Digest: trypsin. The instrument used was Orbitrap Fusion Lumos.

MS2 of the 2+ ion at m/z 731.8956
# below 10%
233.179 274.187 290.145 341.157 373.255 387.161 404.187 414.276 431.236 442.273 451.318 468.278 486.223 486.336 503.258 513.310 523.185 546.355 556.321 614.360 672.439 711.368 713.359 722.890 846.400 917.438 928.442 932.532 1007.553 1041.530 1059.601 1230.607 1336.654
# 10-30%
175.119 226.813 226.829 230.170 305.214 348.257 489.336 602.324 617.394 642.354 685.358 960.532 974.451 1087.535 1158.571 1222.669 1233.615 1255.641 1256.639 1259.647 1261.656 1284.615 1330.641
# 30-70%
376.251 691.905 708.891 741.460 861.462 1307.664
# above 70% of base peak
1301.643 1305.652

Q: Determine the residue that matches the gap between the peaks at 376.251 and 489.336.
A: The gap amounts to 113.085; the matching residue is leucine or isoleucine (L/I) at residue mass 113.084.

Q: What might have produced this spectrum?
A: (tmtpro)-ALGADEVVNS(fo)R
Estimated confidence: 0.90
Also possible: none close

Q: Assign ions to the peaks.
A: 175.12 = y1, 290.15 = y2, 305.21 = tag ion, 348.26 = a1, 376.25 = b1, 387.16 = y3-NH3, 404.19 = y3, 489.34 = b2, 503.26 = y4, 546.36 = b3, 602.32 = y5, 617.39 = b4, 713.36 = y6-H2O, 722.89 = p-H2O²⁺, 846.40 = y7, 861.46 = b6, 917.44 = y8, 932.53 = a7, 960.53 = b7, 974.45 = y9, 1059.60 = b8, 1087.54 = y10

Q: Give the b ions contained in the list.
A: b1, b2, b3, b4, b6, b7 and b8.